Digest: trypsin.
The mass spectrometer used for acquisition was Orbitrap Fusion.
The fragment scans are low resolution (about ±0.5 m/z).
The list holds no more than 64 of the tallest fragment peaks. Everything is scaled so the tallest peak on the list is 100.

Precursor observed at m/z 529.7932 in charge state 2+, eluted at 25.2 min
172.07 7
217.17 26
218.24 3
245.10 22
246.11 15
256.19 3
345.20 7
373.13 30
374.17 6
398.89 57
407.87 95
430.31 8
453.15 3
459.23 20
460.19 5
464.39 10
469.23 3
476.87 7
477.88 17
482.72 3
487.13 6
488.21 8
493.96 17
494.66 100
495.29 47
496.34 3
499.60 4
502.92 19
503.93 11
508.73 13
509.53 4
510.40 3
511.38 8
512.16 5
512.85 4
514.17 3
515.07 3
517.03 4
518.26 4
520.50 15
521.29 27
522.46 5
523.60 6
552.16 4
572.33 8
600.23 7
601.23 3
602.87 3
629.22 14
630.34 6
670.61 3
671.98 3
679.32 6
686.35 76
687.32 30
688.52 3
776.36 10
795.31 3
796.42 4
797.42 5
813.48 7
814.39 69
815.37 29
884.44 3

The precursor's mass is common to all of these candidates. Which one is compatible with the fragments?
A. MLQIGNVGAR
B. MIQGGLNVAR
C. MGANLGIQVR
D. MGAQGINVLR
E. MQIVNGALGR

It's B: MIQGGLNVAR.

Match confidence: near certain
Ion assignments: 217.17 is a2, 245.10 is b2, 246.11 is y2, 373.13 is b3, 374.17 is b3 iso1, 407.87 is y8++, 430.31 is b4, 459.23 is y4, 460.19 is y4 iso1, 464.39 is y9++, 469.23 is b5-H2O, 487.13 is b5, 572.33 is y5, 600.23 is b6, 601.23 is b6 iso1, 629.22 is y6, 630.34 is y6 iso1, 686.35 is y7, 687.32 is y7 iso1, 795.31 is b8-H2O, 797.42 is y8-NH3, 813.48 is b8, 814.39 is y8, 815.37 is y8 iso1, 884.44 is b9